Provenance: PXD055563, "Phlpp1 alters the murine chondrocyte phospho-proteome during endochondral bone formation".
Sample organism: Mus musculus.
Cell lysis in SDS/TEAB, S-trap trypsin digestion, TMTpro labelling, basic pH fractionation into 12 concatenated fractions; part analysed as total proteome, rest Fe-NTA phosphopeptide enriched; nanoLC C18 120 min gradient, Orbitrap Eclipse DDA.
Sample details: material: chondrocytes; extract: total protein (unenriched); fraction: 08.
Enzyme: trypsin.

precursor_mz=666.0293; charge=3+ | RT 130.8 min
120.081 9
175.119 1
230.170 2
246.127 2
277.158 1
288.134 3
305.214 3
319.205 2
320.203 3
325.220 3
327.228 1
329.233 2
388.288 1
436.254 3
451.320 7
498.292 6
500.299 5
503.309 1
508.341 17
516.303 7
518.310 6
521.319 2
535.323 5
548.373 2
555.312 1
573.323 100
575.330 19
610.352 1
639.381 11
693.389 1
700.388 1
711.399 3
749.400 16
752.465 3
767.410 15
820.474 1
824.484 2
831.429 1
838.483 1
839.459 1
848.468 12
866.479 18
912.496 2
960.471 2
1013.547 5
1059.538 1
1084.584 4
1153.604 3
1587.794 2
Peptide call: (+304.21)-MVMTVFAC(+57.02)LMGK(+304.21) - 99%
Monoisotopic mass: 1995.0675 Da | Bond coverage: 10 of 11 | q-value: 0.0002 | Precursor neutral mass: 1995.066 Da | Order not shown by the fragments: M3-T4
Matched peaks: 120.081 = F immonium, 305.214 = cleaved tag, 436.254 = b1, 451.320 = y1, 508.341 = y2, 535.323 = b2, 639.381 = y3, 749.400 = b4-H2O, 752.465 = y4, 767.410 = b4, 838.483 = a5, 848.468 = b5-H2O, 866.479 = b5, 912.496 = y5, 1013.547 = b6, 1084.584 = b7